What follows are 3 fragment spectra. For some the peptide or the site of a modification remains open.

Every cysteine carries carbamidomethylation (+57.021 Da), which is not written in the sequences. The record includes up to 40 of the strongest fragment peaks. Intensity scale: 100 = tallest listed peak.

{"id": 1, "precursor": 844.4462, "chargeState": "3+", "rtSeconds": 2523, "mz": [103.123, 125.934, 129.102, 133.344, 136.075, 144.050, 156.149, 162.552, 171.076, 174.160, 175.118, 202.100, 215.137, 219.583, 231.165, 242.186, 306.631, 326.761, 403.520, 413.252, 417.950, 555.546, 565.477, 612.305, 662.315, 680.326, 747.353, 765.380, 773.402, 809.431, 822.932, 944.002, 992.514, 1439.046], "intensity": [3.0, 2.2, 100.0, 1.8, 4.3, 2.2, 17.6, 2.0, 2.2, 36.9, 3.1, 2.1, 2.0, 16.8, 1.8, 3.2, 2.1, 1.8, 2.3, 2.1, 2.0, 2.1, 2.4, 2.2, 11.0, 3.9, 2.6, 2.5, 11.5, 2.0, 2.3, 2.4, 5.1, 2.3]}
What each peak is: -
Likeliest peptide: no confident match

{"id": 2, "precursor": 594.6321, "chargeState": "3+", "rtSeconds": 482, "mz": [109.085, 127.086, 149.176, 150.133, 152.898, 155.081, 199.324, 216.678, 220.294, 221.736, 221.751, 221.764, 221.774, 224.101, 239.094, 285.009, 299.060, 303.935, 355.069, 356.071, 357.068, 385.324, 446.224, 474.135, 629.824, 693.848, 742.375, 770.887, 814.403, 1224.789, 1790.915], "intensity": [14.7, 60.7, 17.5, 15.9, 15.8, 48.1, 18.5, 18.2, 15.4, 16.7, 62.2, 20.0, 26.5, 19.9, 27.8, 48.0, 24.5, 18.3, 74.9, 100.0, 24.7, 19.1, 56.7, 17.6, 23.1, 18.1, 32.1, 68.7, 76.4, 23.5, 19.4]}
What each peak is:
m/z 446.224: y4
m/z 629.824: y12++
m/z 693.848: y13++
m/z 742.375: y14++
m/z 770.887: y15++
m/z 814.403: y16++
m/z 155.081: b2
m/z 224.101: b3-H2O
m/z 127.086: a2
Likeliest peptide: GPSGPQGIRGDKGEP[Oxidation]GEK
Confidence: 0.35

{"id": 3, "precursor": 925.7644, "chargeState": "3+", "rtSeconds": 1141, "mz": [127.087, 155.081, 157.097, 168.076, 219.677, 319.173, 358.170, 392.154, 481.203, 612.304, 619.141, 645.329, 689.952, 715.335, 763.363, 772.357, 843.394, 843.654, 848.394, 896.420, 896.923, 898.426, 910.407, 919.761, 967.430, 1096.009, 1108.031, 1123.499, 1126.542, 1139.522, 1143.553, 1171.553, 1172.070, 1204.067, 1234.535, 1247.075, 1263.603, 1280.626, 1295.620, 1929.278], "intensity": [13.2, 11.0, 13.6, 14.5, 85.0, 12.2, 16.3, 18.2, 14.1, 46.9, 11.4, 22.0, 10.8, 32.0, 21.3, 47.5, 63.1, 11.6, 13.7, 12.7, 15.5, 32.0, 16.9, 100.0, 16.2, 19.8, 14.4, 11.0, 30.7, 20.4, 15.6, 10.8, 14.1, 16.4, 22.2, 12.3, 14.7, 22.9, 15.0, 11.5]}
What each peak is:
m/z 319.173: y3
m/z 715.335: y7
m/z 358.170: y7++
m/z 772.357: y8
m/z 843.394: y9
m/z 1126.542: y12
m/z 612.304: y13++
m/z 1280.626: y14
m/z 896.420: y19++
m/z 1096.009: y23++
m/z 1139.522: y24++
m/z 1247.075: y27++
m/z 1295.620: y28++
m/z 910.407: b20++
m/z 1263.603: y14-NH3
m/z 168.076: b2-H2O
m/z 481.203: b6-NH3
m/z 967.430: b11-NH3
m/z 1234.535: b14-NH3
m/z 919.761: precursor-H2O+++
m/z 127.087: int(GP-CO)
m/z 155.081: int(GP)
m/z 896.923: y19++ iso1
Likeliest peptide: QGPSGASGERGPP[Oxidation]GPM[Oxidation]GPP[Oxidation]GLAGPP[Oxidation]GESGR
Confidence: 0.15
Runners-up: QGPSGASGERGPP[Oxidation]GP[Oxidation]MGPP[Oxidation]GLAGPP[Oxidation]GESGR (confidence 0.10); QGPSGASGERGP[Oxidation]P[Oxidation]GPMGPP[Oxidation]GLAGPP[Oxidation]GESGR (confidence 0.05)
The peaks do not settle the modification site.

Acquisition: Sample source (organism): Homo sapiens. Digest: trypsin.